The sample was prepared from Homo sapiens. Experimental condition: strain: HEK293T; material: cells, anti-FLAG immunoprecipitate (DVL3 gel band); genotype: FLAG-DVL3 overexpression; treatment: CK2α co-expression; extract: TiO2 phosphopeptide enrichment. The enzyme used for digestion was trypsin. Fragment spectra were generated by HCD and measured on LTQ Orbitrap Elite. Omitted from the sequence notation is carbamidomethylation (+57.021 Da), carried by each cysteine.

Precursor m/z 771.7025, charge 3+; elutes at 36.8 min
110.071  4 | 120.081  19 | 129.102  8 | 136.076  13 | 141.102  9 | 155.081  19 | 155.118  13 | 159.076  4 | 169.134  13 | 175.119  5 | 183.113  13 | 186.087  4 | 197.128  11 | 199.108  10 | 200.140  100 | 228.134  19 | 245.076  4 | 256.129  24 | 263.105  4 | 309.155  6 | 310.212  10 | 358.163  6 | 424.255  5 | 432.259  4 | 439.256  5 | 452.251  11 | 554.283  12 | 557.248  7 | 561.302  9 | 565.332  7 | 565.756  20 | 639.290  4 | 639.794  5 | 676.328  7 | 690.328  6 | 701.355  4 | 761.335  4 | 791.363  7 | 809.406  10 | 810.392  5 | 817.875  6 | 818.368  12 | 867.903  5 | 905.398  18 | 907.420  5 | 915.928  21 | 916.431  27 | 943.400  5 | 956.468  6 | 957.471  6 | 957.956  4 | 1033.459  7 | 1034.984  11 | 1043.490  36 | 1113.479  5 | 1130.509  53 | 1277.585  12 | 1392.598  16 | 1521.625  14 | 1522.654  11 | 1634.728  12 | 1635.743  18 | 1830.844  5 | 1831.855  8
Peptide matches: {"NIPGTPVLEDFPQNDDEKER": "almost certain, 99%"}
Modified residues: none
Monoisotopic mass: 2312.0921 Da
Precursor error: -2.8 ppm
Explained intensity: 82%
Bonds covered: 14 of 19
Protein match: Condensin complex subunit 2 (NCAPH, Q15003)
Residues: 45-64
Protein's organism: Homo sapiens
Order taken from the database: N1-I2, P3-T5, P6-V7, K18-E19
Peaks accounted for: 200.140 (a2+) | 1130.509 (y9+) | 1043.490 (y18++) | 916.431 (y15++ iso1) | 256.129 (internal-PGT) | 915.928 (y15++) | 565.756 (y9++) | 228.134 (b2+) | 155.081 (internal-PG) | 120.081 (immonium F) | 905.398 (y7+) | 1635.743 (y13+ iso1) | 1392.598 (y11+) | 1521.625 (y12+) | 169.134 (internal-PV-CO) | 1277.585 (y10+) | 554.283 (internal-PVLED) | 1634.728 (y13+) | 452.251 (internal-PGTPV) | 1034.984 (y18-NH3++) | 197.128 (internal-PV) | 199.108 (internal-TP) | 310.212 (internal-PVL) | 561.302 (y4+) | 1831.855 (y15+ iso1) | 1033.459 (y8+) | 676.328 (y5+) | 557.248 (y9-NH3++) | 791.363 (y6+) | 565.332 (internal-PGTPVL) | 817.875 (y13++) | 358.163 (internal-LED) | 439.256 (internal-PVLE) | 639.794 (y10++ iso1) | 175.119 (y1+) | 1113.479 (y9-NH3+) | 1830.844 (y15+) | 907.420 (y15-NH3++) | 263.105 (internal-DF) | 761.335 (y12++) | 639.290 (y10++) | 432.259 (y3+) | 701.355 (internal-PVLEDF) | 957.956 (y16-NH3++) | 245.076 (internal-ED) | 159.076 (internal-GT)